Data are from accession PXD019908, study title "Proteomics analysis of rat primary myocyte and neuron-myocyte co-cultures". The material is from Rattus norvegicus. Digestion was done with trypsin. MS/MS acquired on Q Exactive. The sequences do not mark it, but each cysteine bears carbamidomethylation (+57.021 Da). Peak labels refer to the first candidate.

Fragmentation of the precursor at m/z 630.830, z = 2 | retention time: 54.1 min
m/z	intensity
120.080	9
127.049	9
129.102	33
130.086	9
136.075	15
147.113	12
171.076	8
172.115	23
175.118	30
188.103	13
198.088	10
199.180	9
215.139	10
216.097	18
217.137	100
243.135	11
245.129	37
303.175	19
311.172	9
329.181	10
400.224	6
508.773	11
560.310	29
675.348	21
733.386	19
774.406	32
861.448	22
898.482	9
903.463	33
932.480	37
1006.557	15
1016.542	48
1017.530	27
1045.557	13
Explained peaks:
ion	m/z
y1	175.118
y2	303.175
y4	560.310
y5	675.348
y6	774.406
y7	903.463
y8	1016.542
y8^2	508.773
b2	245.129
a2	217.137
internal-LE-CO	215.139
internal-LE	243.135
Top candidate: MILEVDKEQR (0.98)
Modified residues: none | Share of listed intensity explained: 53% | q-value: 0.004 | Taxon: Rattus norvegicus | Precursor neutral mass: 1259.645 Da | Order not shown by the fragments: M1-I2, K7-E8